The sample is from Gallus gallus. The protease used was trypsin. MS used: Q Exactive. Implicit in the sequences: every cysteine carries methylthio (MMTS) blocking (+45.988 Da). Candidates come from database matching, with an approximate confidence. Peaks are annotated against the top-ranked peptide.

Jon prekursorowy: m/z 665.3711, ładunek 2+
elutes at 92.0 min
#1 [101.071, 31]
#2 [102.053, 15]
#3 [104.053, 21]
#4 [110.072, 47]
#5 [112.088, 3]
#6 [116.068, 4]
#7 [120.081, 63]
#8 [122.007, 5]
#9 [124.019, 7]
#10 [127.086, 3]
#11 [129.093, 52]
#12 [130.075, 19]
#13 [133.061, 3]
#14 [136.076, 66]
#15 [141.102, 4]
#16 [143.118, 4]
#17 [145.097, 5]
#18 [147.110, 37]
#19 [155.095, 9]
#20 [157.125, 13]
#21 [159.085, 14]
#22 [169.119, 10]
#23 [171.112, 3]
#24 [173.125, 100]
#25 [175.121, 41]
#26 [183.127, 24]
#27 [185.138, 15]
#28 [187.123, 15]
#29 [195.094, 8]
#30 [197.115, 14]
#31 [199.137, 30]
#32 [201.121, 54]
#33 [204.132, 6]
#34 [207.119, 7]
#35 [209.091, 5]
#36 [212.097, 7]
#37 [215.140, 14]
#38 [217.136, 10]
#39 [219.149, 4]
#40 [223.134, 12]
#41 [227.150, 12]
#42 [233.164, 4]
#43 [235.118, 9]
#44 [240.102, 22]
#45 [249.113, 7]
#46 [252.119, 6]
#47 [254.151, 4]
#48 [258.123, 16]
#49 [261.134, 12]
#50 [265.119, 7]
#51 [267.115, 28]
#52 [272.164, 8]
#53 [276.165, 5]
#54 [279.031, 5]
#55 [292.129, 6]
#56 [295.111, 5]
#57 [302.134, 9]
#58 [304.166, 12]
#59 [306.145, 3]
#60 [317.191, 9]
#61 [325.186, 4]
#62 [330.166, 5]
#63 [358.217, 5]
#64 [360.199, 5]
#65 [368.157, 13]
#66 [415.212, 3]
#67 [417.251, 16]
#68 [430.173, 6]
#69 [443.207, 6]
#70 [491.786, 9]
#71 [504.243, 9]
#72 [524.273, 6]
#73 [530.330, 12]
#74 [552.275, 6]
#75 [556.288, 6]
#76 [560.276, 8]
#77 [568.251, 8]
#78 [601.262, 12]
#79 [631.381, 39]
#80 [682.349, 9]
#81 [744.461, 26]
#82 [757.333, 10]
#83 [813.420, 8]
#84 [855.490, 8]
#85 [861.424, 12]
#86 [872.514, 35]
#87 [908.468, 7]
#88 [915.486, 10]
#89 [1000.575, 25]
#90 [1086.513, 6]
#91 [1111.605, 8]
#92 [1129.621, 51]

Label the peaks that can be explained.
* 175.12 = y(1) +R
* 304.17 = y(2) +E
* 417.25 = y(3) +L
* 530.33 = y(4) +I
* 631.38 = y(5) +T
* 744.46 = y(6) +L
* 872.51 = y(7) +Q
* 1000.58 = y(8) +Q
* 1129.62 = y(9) +E
* 201.12 = b(2) +TV
* 330.17 = b(3) +E
* 855.49 = y(7)-NH3
* 491.79 = y(8)-H2O++
* 1111.61 = y(9)-H2O
* 682.35 = b(6)-NH3
* 101.07 = immonium Q
* 112.09 = immonium R-NH3

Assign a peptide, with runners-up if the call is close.
  TVEQQLTILER	confident

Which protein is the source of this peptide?
NOP14 nucleolar protein (NOP14, A0A8V0Z2J9), residues 464 to 474.